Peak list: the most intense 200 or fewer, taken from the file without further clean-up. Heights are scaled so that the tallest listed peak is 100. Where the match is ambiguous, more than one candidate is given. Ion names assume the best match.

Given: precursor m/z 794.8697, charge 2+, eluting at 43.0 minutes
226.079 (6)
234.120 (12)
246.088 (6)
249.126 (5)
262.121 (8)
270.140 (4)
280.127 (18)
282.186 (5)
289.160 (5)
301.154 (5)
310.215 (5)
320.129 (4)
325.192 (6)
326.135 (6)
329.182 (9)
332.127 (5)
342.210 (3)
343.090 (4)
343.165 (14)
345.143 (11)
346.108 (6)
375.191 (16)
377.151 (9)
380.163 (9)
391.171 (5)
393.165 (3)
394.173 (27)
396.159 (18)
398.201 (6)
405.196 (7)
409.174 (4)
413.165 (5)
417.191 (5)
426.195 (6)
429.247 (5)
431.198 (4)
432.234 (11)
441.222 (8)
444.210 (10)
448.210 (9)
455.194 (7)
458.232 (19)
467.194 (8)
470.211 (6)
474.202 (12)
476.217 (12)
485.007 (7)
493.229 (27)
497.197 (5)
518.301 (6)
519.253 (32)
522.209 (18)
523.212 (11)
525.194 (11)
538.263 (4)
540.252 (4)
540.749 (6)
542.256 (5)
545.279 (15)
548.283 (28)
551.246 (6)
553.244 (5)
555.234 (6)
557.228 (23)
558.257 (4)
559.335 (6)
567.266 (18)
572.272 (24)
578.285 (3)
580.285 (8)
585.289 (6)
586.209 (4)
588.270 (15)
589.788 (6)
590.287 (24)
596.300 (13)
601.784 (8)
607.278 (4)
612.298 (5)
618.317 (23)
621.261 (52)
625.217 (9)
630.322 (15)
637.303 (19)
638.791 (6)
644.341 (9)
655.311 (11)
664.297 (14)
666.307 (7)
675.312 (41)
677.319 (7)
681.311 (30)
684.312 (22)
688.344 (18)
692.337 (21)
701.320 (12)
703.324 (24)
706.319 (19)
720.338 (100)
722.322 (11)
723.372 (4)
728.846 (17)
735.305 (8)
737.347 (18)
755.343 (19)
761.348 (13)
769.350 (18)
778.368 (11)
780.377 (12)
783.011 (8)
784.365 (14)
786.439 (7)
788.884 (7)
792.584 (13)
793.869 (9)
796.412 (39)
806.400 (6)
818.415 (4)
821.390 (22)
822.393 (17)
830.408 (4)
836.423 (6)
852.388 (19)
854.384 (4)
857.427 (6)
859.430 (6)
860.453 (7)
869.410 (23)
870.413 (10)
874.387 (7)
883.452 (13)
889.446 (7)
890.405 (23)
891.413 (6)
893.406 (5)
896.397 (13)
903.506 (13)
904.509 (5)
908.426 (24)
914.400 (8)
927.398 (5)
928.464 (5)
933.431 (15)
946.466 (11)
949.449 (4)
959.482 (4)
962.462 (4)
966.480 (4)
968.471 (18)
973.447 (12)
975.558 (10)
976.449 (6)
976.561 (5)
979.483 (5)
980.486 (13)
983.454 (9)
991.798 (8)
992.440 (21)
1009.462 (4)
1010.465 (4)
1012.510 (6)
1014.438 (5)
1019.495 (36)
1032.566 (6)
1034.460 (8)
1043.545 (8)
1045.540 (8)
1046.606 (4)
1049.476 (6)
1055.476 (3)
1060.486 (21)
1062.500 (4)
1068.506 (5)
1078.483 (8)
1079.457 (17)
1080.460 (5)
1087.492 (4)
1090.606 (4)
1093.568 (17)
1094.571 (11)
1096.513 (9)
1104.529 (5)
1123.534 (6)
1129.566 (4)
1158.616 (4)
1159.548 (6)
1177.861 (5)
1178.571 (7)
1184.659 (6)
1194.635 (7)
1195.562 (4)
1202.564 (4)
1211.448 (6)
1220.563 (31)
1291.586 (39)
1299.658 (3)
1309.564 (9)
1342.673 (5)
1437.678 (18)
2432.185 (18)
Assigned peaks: 262.12 = y2-H2O, 280.13 = y2, 301.15 = internal SVN, 329.18 = internal QVT, 343.17 = internal VDQ, 375.19 = internal STSV, 377.15 = y3-NH3, 394.17 = y3, 444.21 = internal DQVT, 474.20 = internal MVDQ, 476.22 = y4-NH3, 580.29 = y5, 621.26 = b5, 664.30 = y6-NH3, 681.31 = y6, 703.32 = b6-NH3, 720.34 = b6, 821.39 = b7, 822.39 = b7 M+1, 852.39 = y8-NH3, 869.41 = y8, 870.41 = y8 M+1, 890.41 = b8-H2O, 891.41 = b8-H2O M+1, 908.43 = b8, 968.47 = y9, 992.44 = b9-NH3, 1009.46 = b9, 1010.47 = b9 M+1, 1068.51 = a10, 1078.48 = b10-H2O, 1079.46 = b10-NH3, 1080.46 = b10-NH3 M+1, 1096.51 = b10, 1195.56 = b11, 1291.59 = b12-H2O
Call: FMVDQVTSTSVNFN
Match probability: 99%
Elemental formula: C69H105N17O24S | Intensity explained: 29% | Bonds covered: 8 of 13 | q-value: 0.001 | Protein's organism: Flavobacterium johnsoniae | Measured neutral mass: 1587.725 Da | Stretches of unproven order: F1-Q5, F13-N14

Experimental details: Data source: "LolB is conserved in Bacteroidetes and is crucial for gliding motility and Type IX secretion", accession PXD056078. In terms of species, the sample is from Flavobacterium johnsoniae. The protease used was trypsin. Spectra were acquired on timsTOF Pro.